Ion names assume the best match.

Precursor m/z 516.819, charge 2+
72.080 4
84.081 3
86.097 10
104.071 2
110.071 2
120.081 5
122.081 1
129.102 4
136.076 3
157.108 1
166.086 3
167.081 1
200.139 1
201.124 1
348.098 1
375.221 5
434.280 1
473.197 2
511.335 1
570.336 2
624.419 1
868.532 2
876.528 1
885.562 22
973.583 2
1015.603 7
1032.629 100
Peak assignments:
m/z 86.10: immonium L/I
m/z 120.08: immonium F
m/z 166.09: y1
m/z 434.28: b8(2+)
m/z 511.34: b5
m/z 624.42: b6
m/z 876.53: y8
m/z 1032.63: parent
Putative IDs:
- RAIGILSRF - high, 90%
PTMs: none
Formula: C47H81N15O11
Monoisotopic mass: 1031.6240 Da
Share of listed intensity explained: 65%
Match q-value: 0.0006
Taxon: Homo sapiens
Measured neutral mass: 1031.623 Da
Order not fixed by the main ion series: A2-I5, S7-R8

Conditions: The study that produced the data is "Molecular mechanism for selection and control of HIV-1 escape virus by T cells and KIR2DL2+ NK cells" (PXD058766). Organisms in this study: Homo sapiens and Human immunodeficiency virus 1. Sample conditions: strain: CD4.221-C*12:02; material: B lymphoblastoid cells; treatment: HIV-1 NL4-3 PolV472A infection; genotype: virus Pol V472A mutant; time: 3 days post infection; extract: HLA class I peptides (W6/32 immunoprecipitation); fraction: odd fraction pool. The peptides under study were measured in the absence of a protease digestion step. Mass spectrometer used: Q Exactive HF.